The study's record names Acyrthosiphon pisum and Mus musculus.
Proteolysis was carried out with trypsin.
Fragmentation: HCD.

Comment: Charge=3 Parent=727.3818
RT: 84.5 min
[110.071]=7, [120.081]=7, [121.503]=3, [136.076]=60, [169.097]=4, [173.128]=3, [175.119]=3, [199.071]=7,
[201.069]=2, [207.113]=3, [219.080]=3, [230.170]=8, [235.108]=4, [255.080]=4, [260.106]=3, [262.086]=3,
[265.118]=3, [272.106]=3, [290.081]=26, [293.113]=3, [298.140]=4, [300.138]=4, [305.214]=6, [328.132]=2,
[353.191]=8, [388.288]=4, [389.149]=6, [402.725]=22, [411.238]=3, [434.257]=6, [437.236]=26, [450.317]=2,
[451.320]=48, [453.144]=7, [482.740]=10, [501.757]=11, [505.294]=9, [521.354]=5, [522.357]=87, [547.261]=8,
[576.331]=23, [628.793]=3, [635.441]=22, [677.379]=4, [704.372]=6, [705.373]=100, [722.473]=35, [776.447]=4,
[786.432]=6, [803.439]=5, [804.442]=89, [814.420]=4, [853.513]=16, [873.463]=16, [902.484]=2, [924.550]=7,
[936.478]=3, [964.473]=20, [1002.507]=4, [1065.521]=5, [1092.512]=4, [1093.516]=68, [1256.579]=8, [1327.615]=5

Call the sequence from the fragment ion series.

From precursor m/z 727.3818 and charge 3+, the neutral mass comes to 2179.124 Da.

The y series goes from the C-terminus, and its starting value is water plus a proton (19.018):
y1 451.320: +432.302 = K(+304.21)
y2 522.357: +71.037 = A
y3 635.441: +113.084 = L/I
y4 722.473: +87.032 = S
y5 853.513: +131.040 = M
y6 924.550: +71.037 = A
From the last y ion up to MH+: 1255.58 = an unassigned stretch

Reading from the N-terminal end, the b series starts at a proton (1.007):
b1 434.257: +433.250 = E with the terminal +304.21
b2 505.294: +71.037 = A
b3 576.331: +71.037 = A
b4 705.373: +129.042 = E
b5 804.442: +99.069 = V
b6 964.473: +160.031 = C(+57.02)
b7 1093.516: +129.043 = E
b8 1256.579: +163.063 = Y
b9 1327.615: +71.036 = A

Matched peptide: [+304.2071]-EAAEVC[+57.0215]EYAMSLAK[+304.2071]. Calculated mass: 2179.115 Da. Caveat: nothing in these steps tells L from I.

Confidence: 0.99
Fragment ions: 136.076: imm Y, 201.069: internal-MS-18, 207.113: internal-YA-28, 219.080: internal-MS, 235.108: internal-YA, 260.106: internal-VC[+57.0215], 262.086: internal-C[+57.0215]E-28, 265.118: internal-EY-28, 290.081: internal-C[+57.0215]E, 293.113: internal-EY, 305.214: cleaved tag, 389.149: internal-EVC[+57.0215], 434.257: b1, 451.320: y1, 453.144: internal-C[+57.0215]EY, 505.294: b2, 522.357: y2, 576.331: b3, 635.441: y3, 677.379: a4, 705.373: b4, 722.473: y4, 776.447: a5, 786.432: b5-18, 804.442: b5, 853.513: y5, 924.550: y6, 936.478: a6, 964.473: b6, 1065.521: a7, 1093.516: b7, 1256.579: b8, 1327.615: b9